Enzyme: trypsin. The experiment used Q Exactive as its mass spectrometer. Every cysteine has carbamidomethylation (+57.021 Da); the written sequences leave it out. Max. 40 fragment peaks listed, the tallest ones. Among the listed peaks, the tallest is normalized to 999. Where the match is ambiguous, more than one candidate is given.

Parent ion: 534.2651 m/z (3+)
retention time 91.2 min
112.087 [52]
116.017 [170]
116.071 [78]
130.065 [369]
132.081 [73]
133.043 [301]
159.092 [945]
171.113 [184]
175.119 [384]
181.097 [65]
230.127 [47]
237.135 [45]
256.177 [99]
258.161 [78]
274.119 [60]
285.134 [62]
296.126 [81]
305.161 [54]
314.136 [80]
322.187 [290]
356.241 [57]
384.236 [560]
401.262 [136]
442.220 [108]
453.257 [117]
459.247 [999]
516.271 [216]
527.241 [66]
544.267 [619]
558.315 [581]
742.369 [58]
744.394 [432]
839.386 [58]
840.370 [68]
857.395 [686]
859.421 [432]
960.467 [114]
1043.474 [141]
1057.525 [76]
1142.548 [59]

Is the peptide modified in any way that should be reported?
No, none to report.

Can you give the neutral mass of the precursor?
1599.773 Da, i.e. (m/z − 1.00728) × 3.

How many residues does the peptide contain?
Residues: 12.

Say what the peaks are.
175.119 (y1), 322.187 (y2), 459.247 (y3), 230.127 (y3^2), 558.315 (y4), 744.394 (y5), 859.421 (y6), 960.467 (y7), 1057.525 (y8), 256.177 (b2), 384.236 (b3), 544.267 (b4), 742.369 (b6), 857.395 (b7), 1043.474 (b8), 1142.548 (b9), 305.161 (y2-NH3), 442.220 (y3-NH3), 527.241 (b4-NH3), 839.386 (b7-H2O), 840.370 (b7-NH3), 356.241 (a3), 516.271 (a4), 237.135 (internal VH), 285.134 (internal HF), 296.126 (internal PTD-H2O), 314.136 (internal PTD), 112.087 (immonium R-NH3), 133.043 (immonium C(cam)), 159.092 (immonium W)

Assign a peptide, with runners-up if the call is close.
RVQCPTDWVHFR
Match probability: 99%

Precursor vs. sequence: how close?
Theoretical m/z 534.2649; mass error +0.4 ppm.

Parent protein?
Uncharacterized protein (LtaPh_3307201, A0A640KRR6, Leishmania tarentolae), residues 105 to 116.

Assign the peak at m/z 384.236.
The signal at m/z 384.236 is annotated b3: the first 3 residues (RVQ), charge 1+.

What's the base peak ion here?
Identity of m/z 459.247: y3 - the last 3 residues (HFR), charge 1+.